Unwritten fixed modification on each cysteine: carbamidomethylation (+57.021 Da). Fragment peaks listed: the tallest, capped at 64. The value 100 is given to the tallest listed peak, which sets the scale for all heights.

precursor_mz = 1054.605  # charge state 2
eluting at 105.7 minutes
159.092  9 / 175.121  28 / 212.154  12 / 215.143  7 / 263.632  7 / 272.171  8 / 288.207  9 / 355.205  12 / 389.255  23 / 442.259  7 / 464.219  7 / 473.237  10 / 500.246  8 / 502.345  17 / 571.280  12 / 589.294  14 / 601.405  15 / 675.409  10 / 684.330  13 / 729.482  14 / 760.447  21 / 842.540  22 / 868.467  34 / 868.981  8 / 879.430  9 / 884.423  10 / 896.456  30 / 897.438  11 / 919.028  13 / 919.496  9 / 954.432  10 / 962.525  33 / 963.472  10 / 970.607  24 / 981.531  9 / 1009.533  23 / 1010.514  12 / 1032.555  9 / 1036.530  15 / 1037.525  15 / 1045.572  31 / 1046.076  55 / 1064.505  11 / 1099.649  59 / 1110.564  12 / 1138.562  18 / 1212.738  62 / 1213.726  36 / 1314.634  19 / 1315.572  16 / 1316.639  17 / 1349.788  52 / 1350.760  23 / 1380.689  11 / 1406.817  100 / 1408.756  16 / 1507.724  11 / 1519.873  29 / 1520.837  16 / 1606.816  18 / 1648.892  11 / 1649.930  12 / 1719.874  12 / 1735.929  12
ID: ALSTSELGHLEQLQVLTLR
Confidence: 0.99
Competing matches: -
PTMs: none; Bond coverage: 14 of 18; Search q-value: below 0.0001; Protein: Leucine-rich repeat neuronal protein 4 (LRRN4, Q8WUT4); Organism: Homo sapiens; Neutral mass: 2107.195 Da; Residues whose order the peaks leave open: A1-L2, T4-E6, L13-Q14
Matched peaks: 175.12 (y1) | 288.21 (y2) | 389.26 (y3) | 571.28 (b6-18) | 589.29 (b6) | 601.41 (y5) | 675.41 (y11(2+)) | 760.45 (y13(2+)) | 842.54 (y7) | 896.46 (b9) | 919.03 (y16(2+)) | 962.53 (y17(2+)) | 970.61 (y8) | 1009.53 (b10) | 1045.57 (precursor-18(2+)) | 1046.08 (precursor-17(2+)) | 1099.65 (y9) | 1138.56 (b11) | 1212.74 (y10) | 1349.79 (y11) | 1406.82 (y12) | 1519.87 (y13) | 1606.82 (b15)

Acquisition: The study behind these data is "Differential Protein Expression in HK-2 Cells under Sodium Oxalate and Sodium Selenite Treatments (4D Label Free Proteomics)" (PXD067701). Sample from Homo sapiens. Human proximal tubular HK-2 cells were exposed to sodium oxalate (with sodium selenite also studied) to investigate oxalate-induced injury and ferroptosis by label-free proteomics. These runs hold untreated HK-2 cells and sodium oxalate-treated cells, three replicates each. Conditions of this sample: strain: HK-2; material: cells. Cleavage enzyme: trypsin. Tandem mass spectra were obtained on Q Exactive by means of HCD fragmentation.